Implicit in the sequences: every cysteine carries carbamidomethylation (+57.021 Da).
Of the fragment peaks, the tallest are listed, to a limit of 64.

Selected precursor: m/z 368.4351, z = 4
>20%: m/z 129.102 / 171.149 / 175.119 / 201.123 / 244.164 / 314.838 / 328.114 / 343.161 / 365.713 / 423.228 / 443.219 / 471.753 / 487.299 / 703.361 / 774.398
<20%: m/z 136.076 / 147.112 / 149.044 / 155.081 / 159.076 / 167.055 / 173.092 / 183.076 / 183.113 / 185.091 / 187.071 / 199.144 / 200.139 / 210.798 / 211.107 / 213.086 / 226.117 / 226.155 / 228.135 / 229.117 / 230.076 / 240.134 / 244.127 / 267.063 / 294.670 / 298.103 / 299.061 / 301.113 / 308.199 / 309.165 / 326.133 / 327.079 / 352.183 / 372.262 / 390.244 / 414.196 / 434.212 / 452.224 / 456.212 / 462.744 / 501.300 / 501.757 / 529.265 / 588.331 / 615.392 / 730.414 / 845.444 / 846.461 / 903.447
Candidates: {"LNDADPDDKPSKR": "99%"}
Modifications: none; Formula: C60H99N19O24; Intensity explained: 53%; Cleavages seen: 10 of 12; Residues the ladder does not order: L1-N2, S11-K12
Peaks accounted for:
y8^2	471.75
y4	487.30
y8^3	314.84
b3	343.16
y7^2	423.23
y1	175.12
y6^2	365.71
int DPD	328.11
b2	228.14
y6	730.41
int DA	187.07
y5	615.39
int DA-CO	159.08
int DP	213.09
int ND	230.08
b4	414.20
int NDA	301.11
y3	390.24
y8-H2O^2	462.74
y5^2	308.20
y9^2	529.27
y7	845.44
int KP	226.16
int PDDK	456.21
int DK	244.13
b2-NH3	211.11
b3-NH3	326.13
int PS	185.09
a2	200.14
Probable second peptide in the scan: VVEADSEKPK, 3+, precursor 367.86. Ions: y1 147.11, b2 199.14, y2 244.16, y3 372.26, y4 501.30, y5 588.33, y6 703.36, y7 774.40

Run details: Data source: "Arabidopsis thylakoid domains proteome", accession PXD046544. Source species: Arabidopsis thaliana. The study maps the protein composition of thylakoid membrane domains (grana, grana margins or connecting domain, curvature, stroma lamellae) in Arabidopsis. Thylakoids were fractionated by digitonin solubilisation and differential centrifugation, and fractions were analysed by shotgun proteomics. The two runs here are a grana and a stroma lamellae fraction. Recorded for this sample: strain: Col-0; genotype: wild type; material: thylakoid grana fraction. Proteolytic enzyme: trypsin. Which instrument and fragmentation? Q Exactive and HCD.